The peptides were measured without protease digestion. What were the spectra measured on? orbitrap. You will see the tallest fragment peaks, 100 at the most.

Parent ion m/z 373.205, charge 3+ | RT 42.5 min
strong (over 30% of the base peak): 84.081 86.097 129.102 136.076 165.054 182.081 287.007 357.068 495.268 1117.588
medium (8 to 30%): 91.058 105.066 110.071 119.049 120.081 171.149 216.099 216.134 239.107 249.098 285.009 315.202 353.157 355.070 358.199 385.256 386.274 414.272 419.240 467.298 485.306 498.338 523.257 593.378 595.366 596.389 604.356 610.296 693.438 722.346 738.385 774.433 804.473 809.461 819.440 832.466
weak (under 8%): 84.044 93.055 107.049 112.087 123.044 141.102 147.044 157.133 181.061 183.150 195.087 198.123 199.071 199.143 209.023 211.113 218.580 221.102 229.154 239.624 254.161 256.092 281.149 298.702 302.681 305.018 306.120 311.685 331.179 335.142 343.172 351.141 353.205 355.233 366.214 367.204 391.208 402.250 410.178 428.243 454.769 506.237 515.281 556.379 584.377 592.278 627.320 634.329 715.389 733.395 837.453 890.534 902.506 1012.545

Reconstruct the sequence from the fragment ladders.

The precursor appears at m/z 373.205 with charge 3+; its neutral mass is 1116.593 Da.

y ions read from the C-terminal end; the starting point is water plus a proton (19.018):
y1 182.081: +163.063 = Y
y2 281.149: +99.068 = V
y 902.506: +621.357 = a gap, left open
What remains between the final y ion and the whole peptide (MH+)? 215.09 = tentatively N + T, or Q + S, order unknown

b series from the N-terminal end, starting value H+ (1.007):
b2 216.099: +215.092 = tentatively N + T, or Q + S, order unknown
b3 353.157: +137.058 = H
b4 410.178: +57.021 = G
b5 523.257: +113.079 = L/I
b6 610.296: +87.039 = S
b7 738.385: +128.089 = K
b8 837.453: +99.068 = V
Spacing between the final b ion and MH+ minus water: 262.14 = tentatively V + Y, order unknown

The steps fix [215.092]HGLSKVVY, where a mass stands for residues that they leave open. L = Leu or Ile.

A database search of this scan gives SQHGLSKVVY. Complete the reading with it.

The gap of 215.092 is SQ, calculated 215.091.
Peptide mass: 1116.593 Da (calculated).

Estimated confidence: 0.99
Identified fragments: Q-NH3 immonium = 84.044, K-NH3 immonium = 84.081, L/I immonium = 86.097, H immonium = 110.071, Y immonium = 136.076, y1 = 182.081, b2-NH3 = 199.071, b2 = 216.099, y2 = 281.149, internal SKV = 315.202, b3-H2O = 335.142, b3 = 353.157, parent-H2O³⁺ = 367.204, b4 = 410.178, internal SKVV = 414.272, b8²⁺ = 419.240, a5 = 495.268, b5-NH3 = 506.237, b5 = 523.257, b6-H2O = 592.278, b6 = 610.296, b7 = 738.385, a8 = 809.461, b8-H2O = 819.440, b8 = 837.453, y8 = 902.506, y9-H2O = 1012.545